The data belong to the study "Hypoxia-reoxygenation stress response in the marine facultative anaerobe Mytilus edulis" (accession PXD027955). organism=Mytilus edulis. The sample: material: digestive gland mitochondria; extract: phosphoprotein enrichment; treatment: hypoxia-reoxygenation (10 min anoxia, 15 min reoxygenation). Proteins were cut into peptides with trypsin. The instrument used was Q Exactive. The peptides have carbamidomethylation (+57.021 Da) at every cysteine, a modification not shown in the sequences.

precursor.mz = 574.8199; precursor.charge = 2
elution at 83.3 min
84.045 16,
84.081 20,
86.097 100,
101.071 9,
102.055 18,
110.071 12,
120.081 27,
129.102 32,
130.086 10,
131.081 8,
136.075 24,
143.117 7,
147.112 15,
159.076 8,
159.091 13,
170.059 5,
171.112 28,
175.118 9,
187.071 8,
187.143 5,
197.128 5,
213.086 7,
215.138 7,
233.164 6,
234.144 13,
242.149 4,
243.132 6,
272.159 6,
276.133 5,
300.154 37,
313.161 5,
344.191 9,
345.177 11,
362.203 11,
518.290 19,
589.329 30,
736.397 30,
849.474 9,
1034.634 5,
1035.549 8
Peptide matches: {"LGELFAGVQSK": "99%"}
Mods: none; Mass error: +1.3 ppm; Explained intensity: 82%; Backbone bonds with an ion: 9 of 10; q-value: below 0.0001; Protein match: Peroxisomal multifunctional enzyme type 2 (MEDL_66779, A0A8S3VDI8); Protein positions: 689-699; Precursor neutral mass: 1147.625 Da
Assignments: 147.112: y1, 234.144: y2, 362.203: y3, 518.290: y5, 589.329: y6, 736.397: y7, 849.474: y8, 1035.549: y10, 171.112: b2, 300.154: b3, 129.102: y1-H2O, 130.086: y1-NH3, 344.191: y3-H2O, 345.177: y3-NH3, 143.117: a2, 272.159: a3, 159.076: int. GE-CO, 187.071: int. GE, 215.138: int. EL-CO, 243.132: int. EL, 276.133: int. FAG, 84.045: imm(E-H2O), 84.081: imm(K-NH3), 86.097: imm(L/I), 101.071: imm(Q), 102.055: imm(E), 120.081: imm(F)